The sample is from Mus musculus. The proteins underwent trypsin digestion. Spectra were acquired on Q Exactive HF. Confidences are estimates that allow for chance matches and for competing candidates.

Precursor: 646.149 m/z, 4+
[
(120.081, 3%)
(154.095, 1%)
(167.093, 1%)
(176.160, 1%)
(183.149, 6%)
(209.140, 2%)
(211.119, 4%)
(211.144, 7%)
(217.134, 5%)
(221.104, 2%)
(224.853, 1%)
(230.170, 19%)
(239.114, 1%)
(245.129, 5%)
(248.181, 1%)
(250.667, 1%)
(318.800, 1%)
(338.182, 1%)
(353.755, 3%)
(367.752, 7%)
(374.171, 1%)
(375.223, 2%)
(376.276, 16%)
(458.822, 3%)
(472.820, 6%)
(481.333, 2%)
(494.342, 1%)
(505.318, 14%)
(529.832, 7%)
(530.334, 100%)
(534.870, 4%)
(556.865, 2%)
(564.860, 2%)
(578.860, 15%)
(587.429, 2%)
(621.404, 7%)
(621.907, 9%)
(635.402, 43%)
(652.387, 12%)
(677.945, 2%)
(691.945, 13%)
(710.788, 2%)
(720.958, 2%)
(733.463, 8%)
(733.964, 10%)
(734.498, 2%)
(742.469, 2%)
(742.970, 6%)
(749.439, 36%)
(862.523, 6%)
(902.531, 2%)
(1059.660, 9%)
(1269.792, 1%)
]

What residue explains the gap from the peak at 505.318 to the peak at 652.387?
Spacing 147.069 -> phenylalanine (F), residue mass 147.068.

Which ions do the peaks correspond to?
imm F 120.081, internal PL-CO 183.149, internal TH-CO 211.119, internal PL 211.144, internal FP-CO 217.134, internal TH-H2O 221.104, tag ion 230.170, internal TH 239.114, internal FP 245.129, internal THV 338.182, b2^2 367.752, internal PFE 374.171, y4^2 375.223, y1 376.276, b4^2 472.820, y2 505.318, b5^2 530.334, b6^2 578.860, b1 587.429, b7^2 635.402, y3 652.387, b8^2 691.945, b9-H2O^2 733.463, b9-H2O^2+i 733.964, b2 734.498, b9^2 742.469, y4 749.439, y5 862.523, b5 1059.660, b7 1269.792

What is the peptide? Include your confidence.
(+229.16)-K(+229.16)FPLDPLITHVLPFEK(+229.16)
Certainty: 99%

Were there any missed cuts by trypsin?
1, after K1.